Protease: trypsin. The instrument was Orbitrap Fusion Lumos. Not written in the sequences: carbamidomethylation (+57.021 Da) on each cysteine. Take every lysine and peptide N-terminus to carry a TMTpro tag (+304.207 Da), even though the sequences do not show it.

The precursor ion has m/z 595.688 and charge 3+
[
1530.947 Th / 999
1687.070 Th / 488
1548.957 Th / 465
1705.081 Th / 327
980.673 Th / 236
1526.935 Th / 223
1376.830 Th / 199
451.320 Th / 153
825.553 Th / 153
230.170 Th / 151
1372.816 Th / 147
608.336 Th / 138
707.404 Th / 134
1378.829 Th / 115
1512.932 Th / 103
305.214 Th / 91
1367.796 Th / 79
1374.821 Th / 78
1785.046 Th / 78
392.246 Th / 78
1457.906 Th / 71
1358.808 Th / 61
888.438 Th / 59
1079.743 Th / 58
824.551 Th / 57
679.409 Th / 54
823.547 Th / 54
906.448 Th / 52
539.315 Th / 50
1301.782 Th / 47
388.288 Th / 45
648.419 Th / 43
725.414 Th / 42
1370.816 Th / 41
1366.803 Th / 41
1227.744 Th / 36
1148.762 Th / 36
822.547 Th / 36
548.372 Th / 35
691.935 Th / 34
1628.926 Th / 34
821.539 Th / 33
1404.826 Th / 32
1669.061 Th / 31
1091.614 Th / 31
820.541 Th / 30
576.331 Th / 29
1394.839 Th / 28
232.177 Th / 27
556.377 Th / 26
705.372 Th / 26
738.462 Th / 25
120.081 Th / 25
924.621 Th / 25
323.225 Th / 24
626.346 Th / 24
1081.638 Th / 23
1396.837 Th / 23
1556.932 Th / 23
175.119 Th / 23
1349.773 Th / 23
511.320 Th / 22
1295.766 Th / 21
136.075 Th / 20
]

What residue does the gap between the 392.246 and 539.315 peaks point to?
Gap of 147.069 observed, consistent with residue mass 147.068 for phenylalanine (F).

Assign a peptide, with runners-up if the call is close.
SFS(+79.97)VPKK (high)

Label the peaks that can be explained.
{"y1": 451.32, "y3": 980.67, "y4": 1079.74, "b1": 392.25, "b2": 539.32, "y5-H3PO4": 1148.76, "y6-H3PO4++": 648.42, "b3-H3PO4": 608.34, "b4-H3PO4": 707.40, "a2": 511.32, "p": 1785.05, "immonium F": 120.08, "cleaved tag": 305.21}

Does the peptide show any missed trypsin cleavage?
Cleavage did not occur after K6; the total is 1.

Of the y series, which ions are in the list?
y1, y3 and y4.

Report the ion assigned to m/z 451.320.
You are looking at y1 at m/z 451.320, which corresponds to the last residue (K), charge 1+.

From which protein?
Protein furry homolog (Fry, E9Q8I9), residues 1989 to 1995.